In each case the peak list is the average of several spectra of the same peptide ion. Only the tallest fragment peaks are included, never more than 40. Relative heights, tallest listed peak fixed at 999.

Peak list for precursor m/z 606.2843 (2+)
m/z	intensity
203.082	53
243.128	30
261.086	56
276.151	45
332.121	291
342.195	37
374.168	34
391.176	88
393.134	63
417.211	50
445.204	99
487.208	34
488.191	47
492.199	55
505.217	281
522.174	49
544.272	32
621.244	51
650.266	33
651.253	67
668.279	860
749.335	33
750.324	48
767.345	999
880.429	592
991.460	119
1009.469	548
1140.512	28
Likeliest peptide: AMEIVYNDEK [confident]
Molecular formula: C52H82N12O19S | Calculated mass: 1210.5540 Da | Intensity explained: 99% | Order not shown by the fragments: E9-K10
Marked peaks: 276.151 [y(2)]; 391.176 [y(3)]; 505.217 [y(4)]; 668.279 [y(5)]; 767.345 [y(6)]; 880.429 [y(7)]; 1009.469 [y(8)]; 1140.512 [y(9)]; 203.082 [b(2)]; 332.121 [b(3)]; 445.204 [b(4)]; 544.272 [b(5)]; 487.208 [y(4)-H2O]; 488.191 [y(4)-NH3]; 650.266 [y(5)-H2O]; 651.253 [y(5)-NH3]; 749.335 [y(6)-H2O]; 750.324 [y(6)-NH3]; 991.460 [y(8)-H2O]; 417.211 [a(4)]; 243.128 [internal EI]; 261.086 [internal ME]; 342.195 [internal EIV]; 374.168 [internal MEI]; 393.134 [internal YND]; 492.199 [internal VYND]; 522.174 [internal YNDE]

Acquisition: The biological source of the sample is Zea mays. Acquired with CID fragmentation.